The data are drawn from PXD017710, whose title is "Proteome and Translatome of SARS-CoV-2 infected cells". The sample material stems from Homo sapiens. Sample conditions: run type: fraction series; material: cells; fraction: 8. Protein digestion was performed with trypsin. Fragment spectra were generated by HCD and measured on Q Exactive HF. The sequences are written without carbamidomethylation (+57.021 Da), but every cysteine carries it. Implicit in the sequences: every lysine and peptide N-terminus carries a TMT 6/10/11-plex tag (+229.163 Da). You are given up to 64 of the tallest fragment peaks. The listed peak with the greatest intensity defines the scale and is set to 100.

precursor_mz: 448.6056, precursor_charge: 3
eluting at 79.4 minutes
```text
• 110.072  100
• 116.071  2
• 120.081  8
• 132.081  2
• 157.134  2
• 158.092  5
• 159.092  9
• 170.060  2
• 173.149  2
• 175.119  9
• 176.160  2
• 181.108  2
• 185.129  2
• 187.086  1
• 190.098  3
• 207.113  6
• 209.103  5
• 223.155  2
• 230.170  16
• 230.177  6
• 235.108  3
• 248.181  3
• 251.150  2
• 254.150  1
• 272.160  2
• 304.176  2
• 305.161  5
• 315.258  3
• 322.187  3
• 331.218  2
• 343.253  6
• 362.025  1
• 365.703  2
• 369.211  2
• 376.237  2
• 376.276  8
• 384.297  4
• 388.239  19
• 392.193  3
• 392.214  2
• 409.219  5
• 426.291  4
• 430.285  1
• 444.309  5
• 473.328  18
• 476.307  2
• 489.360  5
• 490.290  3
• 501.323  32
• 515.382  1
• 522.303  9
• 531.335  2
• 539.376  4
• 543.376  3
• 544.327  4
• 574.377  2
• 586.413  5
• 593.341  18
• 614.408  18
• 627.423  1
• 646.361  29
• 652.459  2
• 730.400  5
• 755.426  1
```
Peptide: TGLLHALSFR, 99%
Elemental formula: C59[13C]4H103N16[15N]O15
Calculated monoisotopic mass: 1342.7924 Da
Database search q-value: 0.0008
Protein: Rho GTPase-activating protein 23 (ARHGAP23, Q9P227)
Position in protein: 430-439
Observed mass: 1342.795 Da
Order taken from the database: none
Interpreted peaks: 175.119 -> y1, 322.187 -> y2, 409.219 -> y3, 522.303 -> y4, 593.341 -> y5, 730.400 -> y6, 365.703 -> y6++, 331.218 -> b1, 388.239 -> b2, 501.323 -> b3, 614.408 -> b4, 376.237 -> b5++, 158.092 -> y1-NH3, 304.176 -> y2-H2O, 305.161 -> y2-NH3, 392.193 -> y3-NH3, 473.328 -> a3, 586.413 -> a4, 157.134 -> int(AL-CO), 181.108 -> int(HA-CO), 185.129 -> int(AL), 207.113 -> int(SF-CO), 209.103 -> int(HA), 223.155 -> int(LH-CO), 235.108 -> int(SF), 251.150 -> int(LH), 254.150 -> int(ALS-H2O), 272.160 -> int(ALS), 110.072 -> imm(H), 120.081 -> imm(F), 230.170 -> tag ion